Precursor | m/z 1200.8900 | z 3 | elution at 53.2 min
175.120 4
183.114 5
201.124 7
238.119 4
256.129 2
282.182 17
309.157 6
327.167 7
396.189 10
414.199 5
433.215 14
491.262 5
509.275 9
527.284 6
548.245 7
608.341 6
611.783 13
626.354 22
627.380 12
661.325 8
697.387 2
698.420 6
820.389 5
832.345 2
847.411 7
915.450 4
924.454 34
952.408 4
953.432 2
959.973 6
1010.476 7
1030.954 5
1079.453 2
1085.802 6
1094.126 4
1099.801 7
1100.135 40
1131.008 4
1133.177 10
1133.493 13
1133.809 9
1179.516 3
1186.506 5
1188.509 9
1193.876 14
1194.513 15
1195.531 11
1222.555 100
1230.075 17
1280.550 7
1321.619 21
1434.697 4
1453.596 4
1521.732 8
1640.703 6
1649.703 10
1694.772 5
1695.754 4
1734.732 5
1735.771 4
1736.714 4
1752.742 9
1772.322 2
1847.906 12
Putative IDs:
1. (+42.01)-TVPSC(+57.02)SASSC(+57.02)SSVTASAAPGTASLVPDYWIDGSNR (confidence 0.90)
Theoretical neutral mass: 3599.6144 Da; Precursor error: +9.4 ppm; Explained intensity: 46%; Species: Homo sapiens; Order not shown by the fragments: T1-S8, S9-T14, A15-A17, P19-A22, P26-D27, G32-N34
Fragment assignments: 175.12 y1, 183.11 internal VT-H2O, 201.12 internal VT, 238.12 internal PGT-H2O, 256.13 internal PGT, 327.17 internal SAAP, 414.20 internal PGTAS, 433.22 y4, 527.28 internal PGTASL, 548.25 y5, 611.78 y10++, 661.33 y6, 832.35 b8, 847.41 y7, 915.45 y17-H2O++, 924.45 y17++, 959.97 y18++, 1010.48 y8, 1222.56 y10, 1321.62 y11, 1434.70 y12, 1453.60 b14, 1521.73 y13, 1847.91 y17

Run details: Sample organism: Homo sapiens. MS/MS fragmentation: HCD.